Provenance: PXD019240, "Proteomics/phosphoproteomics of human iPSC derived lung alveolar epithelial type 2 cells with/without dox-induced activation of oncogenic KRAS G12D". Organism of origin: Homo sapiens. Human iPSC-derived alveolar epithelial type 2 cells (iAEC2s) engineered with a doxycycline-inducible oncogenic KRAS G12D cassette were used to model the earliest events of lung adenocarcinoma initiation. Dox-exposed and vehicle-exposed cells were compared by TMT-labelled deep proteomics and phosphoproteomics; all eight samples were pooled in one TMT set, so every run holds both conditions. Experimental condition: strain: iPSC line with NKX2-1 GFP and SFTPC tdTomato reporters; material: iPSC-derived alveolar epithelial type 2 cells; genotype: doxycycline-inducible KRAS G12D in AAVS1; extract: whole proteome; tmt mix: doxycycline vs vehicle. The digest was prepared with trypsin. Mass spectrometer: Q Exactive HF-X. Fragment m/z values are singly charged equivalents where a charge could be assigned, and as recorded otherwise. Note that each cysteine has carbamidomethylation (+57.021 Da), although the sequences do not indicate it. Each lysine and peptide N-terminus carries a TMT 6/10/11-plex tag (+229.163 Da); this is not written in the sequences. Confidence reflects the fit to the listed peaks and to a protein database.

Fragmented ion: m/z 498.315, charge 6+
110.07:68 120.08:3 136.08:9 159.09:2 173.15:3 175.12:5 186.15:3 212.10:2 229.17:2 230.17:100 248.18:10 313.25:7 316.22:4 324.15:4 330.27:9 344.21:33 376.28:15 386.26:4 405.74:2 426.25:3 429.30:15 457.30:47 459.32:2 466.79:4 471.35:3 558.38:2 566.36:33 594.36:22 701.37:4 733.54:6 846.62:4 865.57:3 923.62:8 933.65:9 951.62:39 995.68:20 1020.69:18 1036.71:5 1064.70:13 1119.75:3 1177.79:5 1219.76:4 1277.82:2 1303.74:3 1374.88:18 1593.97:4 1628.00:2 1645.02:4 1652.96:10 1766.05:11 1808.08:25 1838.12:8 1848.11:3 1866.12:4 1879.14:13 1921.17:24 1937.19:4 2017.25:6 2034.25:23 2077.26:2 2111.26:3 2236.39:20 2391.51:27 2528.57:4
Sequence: NLHKLLYNRPGTVSSLKK
Reliability: 0.99
Lower-ranked matches: n/a
Calculated monoisotopic mass: 2983.8470 Da | Order not shown by the fragments: N8-R9, G11-T12
Marked peaks:
110.07 68 immonium H
120.08 3 unknown
136.08 9 immonium Y
159.09 2 unknown
173.15 3 unknown
175.12 5 unknown
186.15 3 unknown
212.10 2 unknown
229.17 2 unknown
230.17 100 intact tag
248.18 10 unknown
313.25 7 unknown
316.22 4 a1
324.15 4 unknown
330.27 9 unknown
344.21 33 b1
376.28 15 y1
386.26 4 unknown
405.74 2 unknown
426.25 3 unknown
429.30 15 a2
457.30 47 b2
459.32 2 unknown
466.79 4 unknown
471.35 3 internal KL
558.38 2 internal SLK
566.36 33 a3
594.36 22 b3
701.37 4 unknown
733.54 6 y2
846.62 4 y3
865.57 3 unknown
923.62 8 a4
933.65 9 y4
951.62 39 b4
995.68 20 unknown
1020.69 18 y5
1036.71 5 a5
1064.70 13 b5
1119.75 3 y6
1177.79 5 b6
1219.76 4 unknown
1277.82 2 y8
1303.74 3 unknown
1374.88 18 y9
1593.97 4 b9-NH3
1628.00 2 y11-NH3
1645.02 4 y11
1652.96 10 unknown
1766.05 11 unknown
1808.08 25 y12
1838.12 8 a12
1848.11 3 b12-H2O
1866.12 4 b12
1879.14 13 unknown
1921.17 24 y13
1937.19 4 unknown
2017.25 6 unknown
2034.25 23 y14
2077.26 2 unknown
2111.26 3 unknown
2236.39 20 unknown
2391.51 27 y15
2528.57 4 y16